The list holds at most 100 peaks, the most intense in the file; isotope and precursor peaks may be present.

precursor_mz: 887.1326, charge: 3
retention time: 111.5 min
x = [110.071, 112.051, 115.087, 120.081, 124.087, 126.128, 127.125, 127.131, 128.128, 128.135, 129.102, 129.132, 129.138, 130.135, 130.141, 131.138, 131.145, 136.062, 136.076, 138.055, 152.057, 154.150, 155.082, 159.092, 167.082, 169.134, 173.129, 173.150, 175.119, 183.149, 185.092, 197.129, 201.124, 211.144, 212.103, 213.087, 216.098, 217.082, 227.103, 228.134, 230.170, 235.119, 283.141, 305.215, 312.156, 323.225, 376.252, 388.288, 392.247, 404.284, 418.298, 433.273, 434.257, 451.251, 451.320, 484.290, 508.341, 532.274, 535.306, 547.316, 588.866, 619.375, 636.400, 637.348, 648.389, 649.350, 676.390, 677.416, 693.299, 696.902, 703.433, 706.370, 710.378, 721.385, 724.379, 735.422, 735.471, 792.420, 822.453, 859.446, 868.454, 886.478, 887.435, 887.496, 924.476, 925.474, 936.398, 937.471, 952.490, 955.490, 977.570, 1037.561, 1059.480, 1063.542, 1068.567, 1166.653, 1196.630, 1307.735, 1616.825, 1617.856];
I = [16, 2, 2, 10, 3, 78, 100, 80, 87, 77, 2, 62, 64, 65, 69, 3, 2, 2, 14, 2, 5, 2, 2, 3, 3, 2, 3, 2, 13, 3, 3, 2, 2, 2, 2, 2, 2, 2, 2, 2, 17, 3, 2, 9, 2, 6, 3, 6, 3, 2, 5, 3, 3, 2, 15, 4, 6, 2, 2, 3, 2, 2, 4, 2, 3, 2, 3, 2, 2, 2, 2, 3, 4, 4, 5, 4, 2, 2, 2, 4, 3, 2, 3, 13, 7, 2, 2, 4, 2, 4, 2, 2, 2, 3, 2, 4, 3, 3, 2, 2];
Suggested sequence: [TMTpro]-ETWFSLQPVDSNSEVQGK[TMTpro]
Confidence: near certain
Molecular formula: C106[13C]14H185N25[15N]4O38; Intensity explained: 75%; Bond coverage: 11 of 17; Taxon: Homo sapiens; Observed mass: 2658.376 Da
Peaks accounted for: 127.125 = reporter | 128.128 = reporter | 127.131 = reporter | 126.128 = reporter | 128.135 = reporter | 130.141 = reporter | 130.135 = reporter | 129.138 = reporter | 129.132 = reporter | 451.320 = y1 | 120.081 = imm. F | 305.215 = intact tag | 508.341 = y2 | 721.385 = b3 | 937.471 = b5-H2O | 636.400 = y3 | 955.490 = b5 | 159.092 = imm. W | 434.257 = b1 | 1196.630 = b7 | 868.454 = b4 | 131.138 = reporter | 131.145 = reporter | 735.471 = y4 | 1068.567 = b6 | 619.375 = y3-NH3 | 535.306 = b2

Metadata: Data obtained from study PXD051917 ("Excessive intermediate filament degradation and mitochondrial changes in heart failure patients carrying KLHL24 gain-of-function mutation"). Material from Homo sapiens was analysed. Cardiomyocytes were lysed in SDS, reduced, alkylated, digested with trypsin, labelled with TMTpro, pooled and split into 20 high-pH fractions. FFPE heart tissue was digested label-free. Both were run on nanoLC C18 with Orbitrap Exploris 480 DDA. Cleavage enzyme: trypsin. Recorded with HCD fragmentation (instrument: Orbitrap Exploris 480).